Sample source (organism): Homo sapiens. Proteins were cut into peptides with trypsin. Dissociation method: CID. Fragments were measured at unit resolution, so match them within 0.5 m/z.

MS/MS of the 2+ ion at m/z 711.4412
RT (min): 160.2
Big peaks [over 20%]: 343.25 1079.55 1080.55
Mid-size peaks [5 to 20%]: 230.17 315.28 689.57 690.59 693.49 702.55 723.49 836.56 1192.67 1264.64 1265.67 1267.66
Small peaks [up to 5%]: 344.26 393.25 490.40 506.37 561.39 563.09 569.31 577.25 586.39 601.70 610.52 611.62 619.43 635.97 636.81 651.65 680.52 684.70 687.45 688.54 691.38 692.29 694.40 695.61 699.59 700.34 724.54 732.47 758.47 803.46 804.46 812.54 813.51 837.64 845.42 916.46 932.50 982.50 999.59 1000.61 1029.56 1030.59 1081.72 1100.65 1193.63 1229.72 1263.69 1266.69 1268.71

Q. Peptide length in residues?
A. 10 residues long.

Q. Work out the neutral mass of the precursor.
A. 1420.868 Da, obtained as 2 × (m/z − 1.00728).

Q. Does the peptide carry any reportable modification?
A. Yes, this peptide carries a TMT 6/10/11-plex tag on the N-terminus.

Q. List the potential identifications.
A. [TMT6plex]-LPGLILYTFR (high)

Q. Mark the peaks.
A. a1 315.28 | b1 343.25 | y4-NH3 569.31 | y4 586.39 | b4 610.52 | precursor-H2O 2+ 702.55 | b5 723.49 | b5 13C 724.54 | y6 812.54 | y6 13C 813.51 | b6 836.56 | b6 13C 837.64 | b7 999.59 | b7 13C 1000.61 | y9 1079.55 | y9 13C 1080.55 | b8 1100.65

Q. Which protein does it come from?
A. Mechanosensitive cation channel TMEM63A (TMEM63A, O94886), residues 575 to 584.